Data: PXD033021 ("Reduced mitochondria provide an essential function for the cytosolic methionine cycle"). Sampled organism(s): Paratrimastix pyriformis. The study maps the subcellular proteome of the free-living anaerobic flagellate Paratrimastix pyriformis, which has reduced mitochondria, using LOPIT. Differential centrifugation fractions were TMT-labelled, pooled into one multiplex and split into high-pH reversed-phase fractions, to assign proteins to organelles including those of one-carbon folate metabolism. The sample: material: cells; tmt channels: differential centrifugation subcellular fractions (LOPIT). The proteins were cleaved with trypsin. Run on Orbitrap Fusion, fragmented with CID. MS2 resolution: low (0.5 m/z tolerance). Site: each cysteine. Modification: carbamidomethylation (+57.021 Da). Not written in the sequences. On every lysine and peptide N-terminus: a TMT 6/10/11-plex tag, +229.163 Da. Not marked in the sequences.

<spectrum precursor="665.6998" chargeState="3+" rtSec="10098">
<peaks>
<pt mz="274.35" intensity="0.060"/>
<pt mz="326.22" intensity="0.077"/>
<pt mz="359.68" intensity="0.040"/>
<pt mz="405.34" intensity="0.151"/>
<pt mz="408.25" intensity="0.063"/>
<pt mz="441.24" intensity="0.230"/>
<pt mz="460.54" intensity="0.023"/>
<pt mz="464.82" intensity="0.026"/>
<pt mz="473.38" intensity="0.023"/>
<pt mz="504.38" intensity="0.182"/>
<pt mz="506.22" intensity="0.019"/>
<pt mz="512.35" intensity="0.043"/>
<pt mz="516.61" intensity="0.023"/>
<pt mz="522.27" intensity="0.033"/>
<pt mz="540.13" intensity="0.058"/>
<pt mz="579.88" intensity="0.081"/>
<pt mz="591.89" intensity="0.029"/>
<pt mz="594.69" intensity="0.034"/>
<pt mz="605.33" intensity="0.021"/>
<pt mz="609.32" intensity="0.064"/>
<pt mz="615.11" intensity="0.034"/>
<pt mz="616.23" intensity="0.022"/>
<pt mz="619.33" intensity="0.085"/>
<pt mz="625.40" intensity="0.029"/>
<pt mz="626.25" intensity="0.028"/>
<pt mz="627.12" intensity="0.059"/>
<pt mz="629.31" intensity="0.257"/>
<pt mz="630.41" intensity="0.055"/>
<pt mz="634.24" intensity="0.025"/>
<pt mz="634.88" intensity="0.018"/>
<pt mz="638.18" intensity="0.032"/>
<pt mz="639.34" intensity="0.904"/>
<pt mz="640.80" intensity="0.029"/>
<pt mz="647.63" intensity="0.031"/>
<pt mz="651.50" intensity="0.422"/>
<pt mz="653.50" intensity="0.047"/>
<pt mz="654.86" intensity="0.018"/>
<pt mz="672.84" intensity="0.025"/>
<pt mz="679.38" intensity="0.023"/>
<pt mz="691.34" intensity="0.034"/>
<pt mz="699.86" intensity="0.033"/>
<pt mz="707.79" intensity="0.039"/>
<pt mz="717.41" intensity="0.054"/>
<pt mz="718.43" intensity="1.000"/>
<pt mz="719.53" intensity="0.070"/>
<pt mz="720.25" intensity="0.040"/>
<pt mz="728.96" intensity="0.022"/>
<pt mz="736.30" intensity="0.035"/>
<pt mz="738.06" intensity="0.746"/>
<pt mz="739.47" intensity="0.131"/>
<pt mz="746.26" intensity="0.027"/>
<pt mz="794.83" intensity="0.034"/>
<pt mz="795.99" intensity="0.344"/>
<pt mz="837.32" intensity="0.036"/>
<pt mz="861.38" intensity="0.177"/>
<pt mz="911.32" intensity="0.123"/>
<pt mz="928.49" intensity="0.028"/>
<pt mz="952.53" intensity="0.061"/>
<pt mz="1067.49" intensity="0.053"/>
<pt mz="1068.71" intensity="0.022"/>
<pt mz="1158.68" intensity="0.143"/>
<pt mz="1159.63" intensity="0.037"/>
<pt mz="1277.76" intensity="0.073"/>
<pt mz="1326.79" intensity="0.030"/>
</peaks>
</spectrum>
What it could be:
1. FEIVPLDDVSFVMVR (prob. 99%)
Formula: C90[13C]4H148N19[15N]O25S
Theoretical neutral mass: 1994.0750 Da
Mass error: +1.3 ppm
Share of listed intensity explained: 63%
Bonds covered: 12 of 14
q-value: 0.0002
Protein match: N-acetylglucosamine-1-phosphotransferase subunits alpha/beta (PAPYR_7031, A0ABQ8UGE0)
Location: 959-973
Organism: Paratrimastix pyriformis
Neutral mass: 1994.078 Da
Order not shown by the fragments: F1-E2, P5-L6
Fragment matches: y2 (274.35) | y3 (405.34) | y4 (504.38) | b2 (506.22) | b8(2+) (579.88) | b3 (619.33) | b9(2+) (629.31) | y11(2+) (639.34) | y5 (651.50) | b4 (718.43) | b4 isotope (719.53) | b12(2+) (795.99) | b13(2+) (861.38) | b14(2+) (911.32) | b6 (928.49) | y8 (952.53) | y9 (1067.49) | b8 (1158.68) | b8 isotope (1159.63) | y11 (1277.76) | b10-18 (1326.79)